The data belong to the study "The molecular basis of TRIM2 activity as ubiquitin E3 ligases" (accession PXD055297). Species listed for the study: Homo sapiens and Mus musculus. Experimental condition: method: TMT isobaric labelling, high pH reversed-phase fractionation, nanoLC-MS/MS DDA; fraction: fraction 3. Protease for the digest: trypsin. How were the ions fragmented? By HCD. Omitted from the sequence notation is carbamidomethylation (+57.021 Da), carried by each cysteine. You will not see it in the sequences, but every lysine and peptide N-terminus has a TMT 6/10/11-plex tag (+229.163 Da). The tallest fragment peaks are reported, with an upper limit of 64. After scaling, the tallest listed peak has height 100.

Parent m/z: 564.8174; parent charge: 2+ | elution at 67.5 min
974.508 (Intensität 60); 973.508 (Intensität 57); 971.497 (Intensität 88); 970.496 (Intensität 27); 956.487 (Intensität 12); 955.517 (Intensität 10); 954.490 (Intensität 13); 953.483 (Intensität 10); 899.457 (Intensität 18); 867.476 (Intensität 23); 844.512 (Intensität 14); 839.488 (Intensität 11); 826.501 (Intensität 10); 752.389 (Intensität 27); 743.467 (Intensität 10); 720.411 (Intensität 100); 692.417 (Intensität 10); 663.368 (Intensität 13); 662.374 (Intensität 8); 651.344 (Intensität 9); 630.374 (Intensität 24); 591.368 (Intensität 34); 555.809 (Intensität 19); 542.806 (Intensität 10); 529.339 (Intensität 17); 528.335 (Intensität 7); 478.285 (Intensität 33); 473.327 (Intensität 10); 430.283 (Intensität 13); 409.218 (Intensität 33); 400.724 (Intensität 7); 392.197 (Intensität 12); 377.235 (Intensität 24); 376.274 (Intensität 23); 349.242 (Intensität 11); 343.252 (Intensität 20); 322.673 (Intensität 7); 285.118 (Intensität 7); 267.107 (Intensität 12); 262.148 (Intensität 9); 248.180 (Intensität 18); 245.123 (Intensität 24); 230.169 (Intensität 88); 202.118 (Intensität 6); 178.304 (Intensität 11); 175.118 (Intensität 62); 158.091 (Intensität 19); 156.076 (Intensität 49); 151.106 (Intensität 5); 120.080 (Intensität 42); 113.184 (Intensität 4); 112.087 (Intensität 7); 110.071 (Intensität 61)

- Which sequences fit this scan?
  FTLEFSR [99%]

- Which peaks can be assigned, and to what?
  b4 at 720.411, cleaved tag at 230.169, y1 at 175.118, F immonium at 120.080, b3 at 591.368, y3 at 409.218, b2 at 478.285, y6 at 752.389, y2-NH3 at 245.123, b1 at 377.235, b5 at 867.476, precursor-H2O²⁺ at 555.809, y1-NH3 at 158.091, y3-NH3 at 392.197, a1 at 349.242, a4 at 692.417, y2 at 262.148, y5 at 651.344, R-NH3 immonium at 112.087